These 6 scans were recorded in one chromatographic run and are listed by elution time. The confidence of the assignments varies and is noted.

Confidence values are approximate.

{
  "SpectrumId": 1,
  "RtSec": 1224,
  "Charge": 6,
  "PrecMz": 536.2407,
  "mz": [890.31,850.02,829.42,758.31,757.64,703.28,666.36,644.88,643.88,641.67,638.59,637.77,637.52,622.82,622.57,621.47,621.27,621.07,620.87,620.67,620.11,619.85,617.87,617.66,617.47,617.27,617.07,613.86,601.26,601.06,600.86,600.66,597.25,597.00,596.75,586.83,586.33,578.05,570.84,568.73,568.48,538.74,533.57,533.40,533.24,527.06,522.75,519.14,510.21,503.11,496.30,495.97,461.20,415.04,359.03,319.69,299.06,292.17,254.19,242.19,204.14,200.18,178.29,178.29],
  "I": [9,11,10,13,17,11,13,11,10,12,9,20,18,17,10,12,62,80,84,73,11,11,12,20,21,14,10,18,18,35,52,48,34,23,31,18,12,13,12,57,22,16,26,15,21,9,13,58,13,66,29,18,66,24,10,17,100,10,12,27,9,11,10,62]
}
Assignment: unassigned

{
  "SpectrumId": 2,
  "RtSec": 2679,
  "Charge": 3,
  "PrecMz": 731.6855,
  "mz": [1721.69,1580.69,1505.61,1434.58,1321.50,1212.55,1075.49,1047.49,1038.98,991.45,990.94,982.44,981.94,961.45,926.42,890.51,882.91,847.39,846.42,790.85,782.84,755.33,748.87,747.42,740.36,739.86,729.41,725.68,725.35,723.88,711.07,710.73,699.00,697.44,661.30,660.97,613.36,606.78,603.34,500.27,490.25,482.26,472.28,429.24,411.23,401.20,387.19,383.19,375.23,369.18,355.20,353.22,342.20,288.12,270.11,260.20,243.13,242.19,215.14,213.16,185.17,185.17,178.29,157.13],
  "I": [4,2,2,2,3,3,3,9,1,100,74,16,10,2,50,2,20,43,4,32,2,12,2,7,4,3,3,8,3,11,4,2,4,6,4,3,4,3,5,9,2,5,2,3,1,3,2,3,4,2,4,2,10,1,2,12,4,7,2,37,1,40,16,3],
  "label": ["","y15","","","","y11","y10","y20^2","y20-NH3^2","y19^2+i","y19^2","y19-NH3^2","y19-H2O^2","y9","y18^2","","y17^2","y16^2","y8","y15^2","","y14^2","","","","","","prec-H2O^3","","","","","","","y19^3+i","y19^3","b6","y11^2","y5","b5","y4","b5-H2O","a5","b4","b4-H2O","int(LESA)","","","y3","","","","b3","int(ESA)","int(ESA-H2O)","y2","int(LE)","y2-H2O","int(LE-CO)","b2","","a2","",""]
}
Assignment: VLESAIAN(-17.03)AEHNDGADIDDLK (likely)

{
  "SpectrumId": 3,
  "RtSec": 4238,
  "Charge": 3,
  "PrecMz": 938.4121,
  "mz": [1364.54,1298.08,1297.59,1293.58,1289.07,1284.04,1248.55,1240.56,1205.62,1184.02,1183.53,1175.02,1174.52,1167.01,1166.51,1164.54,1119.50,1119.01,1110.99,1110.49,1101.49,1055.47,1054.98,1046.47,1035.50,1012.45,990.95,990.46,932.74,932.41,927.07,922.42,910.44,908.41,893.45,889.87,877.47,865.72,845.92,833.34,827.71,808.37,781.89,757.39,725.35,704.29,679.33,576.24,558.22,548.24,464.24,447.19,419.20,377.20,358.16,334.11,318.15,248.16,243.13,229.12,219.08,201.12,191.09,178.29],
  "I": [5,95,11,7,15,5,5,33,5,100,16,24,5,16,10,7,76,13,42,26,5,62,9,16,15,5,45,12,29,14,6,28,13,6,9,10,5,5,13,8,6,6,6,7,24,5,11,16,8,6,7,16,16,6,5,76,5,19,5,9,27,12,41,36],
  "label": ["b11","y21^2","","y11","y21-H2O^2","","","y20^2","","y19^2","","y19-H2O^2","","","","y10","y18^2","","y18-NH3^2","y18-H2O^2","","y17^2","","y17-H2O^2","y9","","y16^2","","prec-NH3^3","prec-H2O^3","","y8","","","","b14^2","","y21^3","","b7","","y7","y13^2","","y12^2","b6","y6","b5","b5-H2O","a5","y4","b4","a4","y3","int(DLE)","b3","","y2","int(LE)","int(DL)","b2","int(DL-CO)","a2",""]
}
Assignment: SMDLEQEC(+57.02)EQ(+0.98)LREELNETNSETK (toss-up); else SMDLEQ(+0.98)EC(+57.02)EQLREELNETNSETK (long shot)

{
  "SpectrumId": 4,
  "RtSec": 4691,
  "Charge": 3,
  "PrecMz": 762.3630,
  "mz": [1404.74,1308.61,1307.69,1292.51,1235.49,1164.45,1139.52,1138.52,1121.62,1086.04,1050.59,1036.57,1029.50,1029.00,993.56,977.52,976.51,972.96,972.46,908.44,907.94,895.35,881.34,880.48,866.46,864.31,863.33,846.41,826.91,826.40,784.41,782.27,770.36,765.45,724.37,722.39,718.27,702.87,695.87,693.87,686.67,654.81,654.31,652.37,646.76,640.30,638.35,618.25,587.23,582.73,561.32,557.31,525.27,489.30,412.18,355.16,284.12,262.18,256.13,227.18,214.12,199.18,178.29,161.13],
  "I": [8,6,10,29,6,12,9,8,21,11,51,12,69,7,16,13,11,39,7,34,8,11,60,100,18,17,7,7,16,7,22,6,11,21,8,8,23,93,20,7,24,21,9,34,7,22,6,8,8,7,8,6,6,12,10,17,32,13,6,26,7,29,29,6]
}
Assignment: unknown

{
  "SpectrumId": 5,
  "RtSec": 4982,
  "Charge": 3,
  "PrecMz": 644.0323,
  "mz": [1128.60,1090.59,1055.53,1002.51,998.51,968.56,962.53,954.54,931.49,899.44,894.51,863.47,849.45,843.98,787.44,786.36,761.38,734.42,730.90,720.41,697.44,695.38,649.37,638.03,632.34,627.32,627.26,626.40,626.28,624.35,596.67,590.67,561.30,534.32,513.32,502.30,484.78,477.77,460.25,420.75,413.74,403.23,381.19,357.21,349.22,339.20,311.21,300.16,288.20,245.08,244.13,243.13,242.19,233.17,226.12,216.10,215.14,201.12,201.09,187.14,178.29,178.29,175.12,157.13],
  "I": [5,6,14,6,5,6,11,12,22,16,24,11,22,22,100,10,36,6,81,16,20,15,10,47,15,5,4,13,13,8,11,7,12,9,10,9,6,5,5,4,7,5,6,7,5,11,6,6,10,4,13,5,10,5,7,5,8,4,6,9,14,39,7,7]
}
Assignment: none found

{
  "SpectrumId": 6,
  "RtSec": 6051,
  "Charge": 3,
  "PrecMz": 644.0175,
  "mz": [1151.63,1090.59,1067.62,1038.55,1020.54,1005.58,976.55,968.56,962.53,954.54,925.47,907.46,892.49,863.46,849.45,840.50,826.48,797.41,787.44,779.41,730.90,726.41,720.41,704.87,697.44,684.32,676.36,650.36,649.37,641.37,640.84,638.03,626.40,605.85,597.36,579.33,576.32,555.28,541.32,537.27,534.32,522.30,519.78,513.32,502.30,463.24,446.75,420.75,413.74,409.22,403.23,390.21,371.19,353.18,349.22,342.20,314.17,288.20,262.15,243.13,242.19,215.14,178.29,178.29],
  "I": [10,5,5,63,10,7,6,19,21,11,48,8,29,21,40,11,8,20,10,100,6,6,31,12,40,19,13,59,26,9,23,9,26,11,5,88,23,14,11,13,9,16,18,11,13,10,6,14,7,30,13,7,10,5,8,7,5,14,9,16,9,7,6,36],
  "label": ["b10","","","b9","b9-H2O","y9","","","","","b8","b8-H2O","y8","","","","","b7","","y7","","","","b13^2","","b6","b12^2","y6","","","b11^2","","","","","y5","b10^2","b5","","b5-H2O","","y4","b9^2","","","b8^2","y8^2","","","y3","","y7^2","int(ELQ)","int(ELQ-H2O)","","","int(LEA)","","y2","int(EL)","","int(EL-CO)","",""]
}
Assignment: KD(-18.01)LSEELQILEAGLFSR (long shot); else KDLS(-18.01)EELQILEAGLFSR (long shot); else KDLSE(-18.01)ELQILEAGLFSR (long shot)

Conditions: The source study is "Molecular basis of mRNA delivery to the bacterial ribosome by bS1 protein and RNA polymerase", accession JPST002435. Sampled organism(s): Escherichia coli. The study examines how the 30S ribosomal subunit is recruited to mRNAs by ribosomal protein bS1 and RNA polymerase, combining cryo-EM, single-molecule fluorescence and whole-cell cross-linking mass spectrometry. These runs are peptide size-exclusion fractions of one cross-linked E. coli sample enriched by RNA polymerase (RpoB) pull-down, each injected once or twice. Conditions of this sample: fraction: peptide SEC fraction 8. The digest was prepared with trypsin. The instrument in this experiment was Orbitrap Fusion Lumos; ions were fragmented by HCD.